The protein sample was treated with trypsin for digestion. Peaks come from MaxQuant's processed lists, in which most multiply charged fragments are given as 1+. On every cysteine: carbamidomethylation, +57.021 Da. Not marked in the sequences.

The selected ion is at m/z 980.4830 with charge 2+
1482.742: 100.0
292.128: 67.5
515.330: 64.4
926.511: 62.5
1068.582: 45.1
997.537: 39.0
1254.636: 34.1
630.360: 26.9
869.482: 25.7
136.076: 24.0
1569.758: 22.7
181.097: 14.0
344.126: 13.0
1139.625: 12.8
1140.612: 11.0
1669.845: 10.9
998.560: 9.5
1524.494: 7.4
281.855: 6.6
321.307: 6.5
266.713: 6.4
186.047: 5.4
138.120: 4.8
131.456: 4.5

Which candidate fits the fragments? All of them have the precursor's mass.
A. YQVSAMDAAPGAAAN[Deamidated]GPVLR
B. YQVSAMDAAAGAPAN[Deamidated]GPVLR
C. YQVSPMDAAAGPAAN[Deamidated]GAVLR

Answer: C, YQVSPMDAAAGPAAN[Deamidated]GAVLR. Compare the matched b and y ions: 5 for A, 3 for B and 11 for C.

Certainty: very strong
Peaks accounted for: 136.076 -> imm. Y; 292.128 -> b2+; 344.126 -> internal PMD; 515.330 -> y5+; 630.360 -> y6+; 869.482 -> y9+; 926.511 -> y10+; 997.537 -> y11+; 1068.582 -> y12+; 1139.625 -> y13+; 1254.636 -> y14+; 1482.742 -> y16+; 1569.758 -> y17+